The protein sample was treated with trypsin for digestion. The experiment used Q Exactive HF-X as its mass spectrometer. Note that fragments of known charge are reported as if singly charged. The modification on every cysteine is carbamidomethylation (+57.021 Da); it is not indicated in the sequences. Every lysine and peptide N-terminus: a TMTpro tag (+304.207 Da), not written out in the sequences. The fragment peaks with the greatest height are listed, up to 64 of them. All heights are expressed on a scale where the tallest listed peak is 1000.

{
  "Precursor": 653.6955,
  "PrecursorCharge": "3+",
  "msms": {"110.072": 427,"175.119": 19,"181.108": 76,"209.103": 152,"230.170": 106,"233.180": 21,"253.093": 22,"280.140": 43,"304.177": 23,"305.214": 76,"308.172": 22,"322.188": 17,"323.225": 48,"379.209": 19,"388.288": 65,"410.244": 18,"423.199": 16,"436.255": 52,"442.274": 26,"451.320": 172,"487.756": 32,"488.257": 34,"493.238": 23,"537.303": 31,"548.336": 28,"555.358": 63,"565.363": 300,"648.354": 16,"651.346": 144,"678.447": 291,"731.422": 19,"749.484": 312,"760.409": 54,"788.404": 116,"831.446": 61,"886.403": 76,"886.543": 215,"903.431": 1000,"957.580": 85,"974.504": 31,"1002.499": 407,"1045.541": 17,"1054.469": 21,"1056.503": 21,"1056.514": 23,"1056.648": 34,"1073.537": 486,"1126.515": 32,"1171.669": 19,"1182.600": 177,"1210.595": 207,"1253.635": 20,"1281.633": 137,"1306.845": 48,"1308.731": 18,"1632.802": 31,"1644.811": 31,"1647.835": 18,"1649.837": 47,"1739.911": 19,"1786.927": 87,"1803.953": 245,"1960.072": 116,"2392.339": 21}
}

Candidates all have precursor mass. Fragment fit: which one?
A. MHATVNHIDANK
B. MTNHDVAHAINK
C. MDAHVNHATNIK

Answer: B

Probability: 99%
Annotation:
imm. H	110.072
internal-AH-CO	181.108
internal-AH	209.103
internal-HD	253.093
internal-AHA	280.140
whole tag	305.214
internal-VAH	308.172
internal-HAI	322.188
internal-VAHA	379.209
internal-HDVA	423.199
b1	436.255
y1	451.320
b6-NH3^2	493.238
b2	537.303
y2-NH3	548.336
y2	565.363
b3	651.346
y3	678.447
y4	749.484
a4	760.409
b4	788.404
b5-NH3	886.403
y5	886.543
b5	903.431
y6	957.580
a6	974.504
b6	1002.499
a7	1045.541
b7-NH3	1056.514
y7	1056.648
b7	1073.537
y8	1171.669
a8	1182.600
b8	1210.595
a9	1253.635
b9	1281.633
y9	1308.731